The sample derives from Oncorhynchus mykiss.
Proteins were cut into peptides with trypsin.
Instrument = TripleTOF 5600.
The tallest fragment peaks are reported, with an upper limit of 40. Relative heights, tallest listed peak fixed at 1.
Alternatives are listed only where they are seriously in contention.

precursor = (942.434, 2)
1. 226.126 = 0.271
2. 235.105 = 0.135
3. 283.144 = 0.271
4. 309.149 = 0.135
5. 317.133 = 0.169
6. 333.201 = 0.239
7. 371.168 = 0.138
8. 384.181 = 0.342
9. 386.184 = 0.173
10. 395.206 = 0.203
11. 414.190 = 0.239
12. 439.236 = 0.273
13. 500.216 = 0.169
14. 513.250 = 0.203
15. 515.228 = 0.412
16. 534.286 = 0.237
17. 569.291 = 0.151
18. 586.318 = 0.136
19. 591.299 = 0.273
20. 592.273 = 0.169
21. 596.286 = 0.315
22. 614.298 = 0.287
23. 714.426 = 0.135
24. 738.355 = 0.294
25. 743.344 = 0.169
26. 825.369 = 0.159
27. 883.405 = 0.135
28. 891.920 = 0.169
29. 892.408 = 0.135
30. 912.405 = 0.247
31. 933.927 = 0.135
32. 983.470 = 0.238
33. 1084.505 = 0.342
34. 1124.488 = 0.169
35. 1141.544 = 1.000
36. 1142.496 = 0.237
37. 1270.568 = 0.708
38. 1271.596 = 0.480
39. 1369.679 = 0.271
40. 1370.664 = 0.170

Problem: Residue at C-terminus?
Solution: K = lysine.

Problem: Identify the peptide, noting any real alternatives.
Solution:
#1 TPQGMVEGTASSFGNSWK (prob. 0.99)

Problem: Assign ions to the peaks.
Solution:
m/z 1141.54: y11
m/z 1270.57: y12
m/z 515.23: b5
m/z 384.18: b4
m/z 1084.51: y10
m/z 596.29: b6-18
m/z 738.36: y6
m/z 614.30: b6
m/z 591.30: y5
m/z 912.41: y8
m/z 983.47: y9
m/z 513.25: int PQGMV
m/z 743.34: b7
m/z 891.92: y17(2+)
m/z 1124.49: y11-17
m/z 883.41: b9-18
m/z 933.93: prec-17(2+)

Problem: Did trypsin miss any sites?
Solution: None were missed.